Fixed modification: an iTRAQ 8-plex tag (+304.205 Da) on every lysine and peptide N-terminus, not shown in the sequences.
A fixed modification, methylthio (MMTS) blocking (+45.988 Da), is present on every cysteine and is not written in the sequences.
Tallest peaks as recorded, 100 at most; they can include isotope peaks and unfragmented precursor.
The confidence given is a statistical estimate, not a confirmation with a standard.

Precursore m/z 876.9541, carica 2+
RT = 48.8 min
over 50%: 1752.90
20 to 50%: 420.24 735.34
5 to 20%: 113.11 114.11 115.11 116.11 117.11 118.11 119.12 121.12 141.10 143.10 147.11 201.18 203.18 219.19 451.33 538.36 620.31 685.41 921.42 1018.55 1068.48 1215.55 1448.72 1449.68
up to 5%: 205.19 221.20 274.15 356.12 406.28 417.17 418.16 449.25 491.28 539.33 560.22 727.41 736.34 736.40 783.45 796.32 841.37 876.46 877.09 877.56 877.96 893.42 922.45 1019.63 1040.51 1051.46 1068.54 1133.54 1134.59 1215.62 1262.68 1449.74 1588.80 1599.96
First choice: DAEDWFFSK, firm, 99%
Formula: C68[13C]14H117N17[15N]2O23
Calculated monoisotopic mass: 1751.8980 Da
Precursor error: -2.5 ppm
Cleavages seen: 8 of 8
From protein: Keratin, type I cytoskeletal 17 (KRT17, Q04695)
Protein positions: 270-278
Species: Homo sapiens
Observed mass: 1751.894 Da
Residues whose order the peaks leave open: none
Assigned peaks:
| m/z | ion |
|---|---|
| 451.33 | y1 |
| 538.36 | y2 |
| 685.41 | y3 |
| 1018.55 | y5 |
| 420.24 | b1 |
| 491.28 | b2 |
| 620.31 | b3 |
| 735.34 | b4 |
| 921.42 | b5 |
| 1068.48 | b6 |
| 1215.55 | b7 |
| 893.42 | a5 |
| 113.11 | reporter ion |
| 114.11 | reporter ion |
| 115.11 | reporter ion |
| 116.11 | reporter ion |
| 117.11 | reporter ion |
| 118.11 | reporter ion |
| 119.12 | reporter ion |
| 121.12 | reporter ion |

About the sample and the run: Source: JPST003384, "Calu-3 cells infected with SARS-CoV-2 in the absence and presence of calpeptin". The origin of the sample is Homo sapiens. Experimental condition: strain: Calu-3; material: cells. The protease here was trypsin. Analysis was carried out on TripleTOF 5600.